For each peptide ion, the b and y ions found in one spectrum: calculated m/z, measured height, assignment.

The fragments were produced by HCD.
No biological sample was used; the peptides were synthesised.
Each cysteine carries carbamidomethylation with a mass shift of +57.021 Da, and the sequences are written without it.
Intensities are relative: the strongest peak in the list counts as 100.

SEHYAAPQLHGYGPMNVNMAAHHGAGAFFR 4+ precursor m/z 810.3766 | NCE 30
175.119, 16% y(1);
354.141, 100% b(3);
431.720, 22% y(8)(2+);
500.249, 16% y(9)(2+);
517.204, 28% b(4);
535.768, 8% y(10)(2+);
567.770, 7% b(10)(2+);
588.241, 34% b(5);
596.281, 24% b(11)(2+);
597.314, 6% y(5);
659.278, 46% b(6);
706.323, 18% b(13)(2+);
725.373, 87% y(7);
743.362, 6% y(14)(2+);
748.011, 20% y(21)(3+);
800.383, 8% y(15)(2+);
860.743, 46% y(24)(3+);
862.432, 76% y(8);
877.391, 8% b(16)(2+);
884.422, 25% y(25)(3+);
908.101, 46% y(26)(3+);
914.430, 32% y(17)(2+);
942.941, 43% y(18)(2+);
962.455, 37% y(27)(3+);
983.947, 8% b(18)(2+);
997.474, 22% b(9);
999.491, 36% y(9);
1008.142, 8% y(28)(3+);
1024.473, 24% y(19)(2+);
1052.983, 78% y(20)(2+);
1070.528, 15% y(10);
1121.513, 32% y(21)(2+);
1141.565, 8% y(11)

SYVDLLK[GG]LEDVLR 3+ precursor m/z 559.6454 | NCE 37
175.119, 19% y(1);
251.103, 38% b(2);
288.203, 9% y(2);
350.171, 3% b(3);
387.271, 29% y(3);
465.198, 7% b(4);
493.785, 12% y(7)(2+);
502.298, 36% y(4);
550.327, 12% y(8)(2+);
578.282, 4% b(5);
606.869, 2% y(9)(2+);
631.341, 62% y(5);
691.366, 1% b(6);
744.425, 100% y(6);
986.563, 52% y(7);
1099.647, 17% y(8);
1212.731, 4% y(9);
1327.758, 3% y(10)

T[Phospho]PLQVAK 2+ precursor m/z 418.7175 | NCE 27
147.113, 16% y(1);
218.150, 10% y(2);
279.684, 1% y(5)(2+);
317.218, 11% y(3);
328.211, 89% y(6)(2+);
445.277, 29% y(4);
558.361, 41% y(5);
655.414, 100% y(6)

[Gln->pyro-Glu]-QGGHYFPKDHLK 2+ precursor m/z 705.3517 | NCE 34
147.113, 11% y(1);
260.197, 16% y(2);
363.141, 100% b(4);
397.256, 25% y(3);
512.283, 11% y(4);
526.204, 68% b(5);
575.757, 17% b(10)(2+);
592.814, 2% y(9)(2+);
621.325, 1% y(10)(2+);
632.299, 18% b(11)(2+);
640.378, 4% y(5);
673.273, 37% b(6);
737.430, 42% y(6);
884.499, 19% y(7);
898.421, 1% b(8);
1013.448, 6% b(9);
1047.562, 10% y(8);
1150.506, 3% b(10);
1263.591, 1% b(11)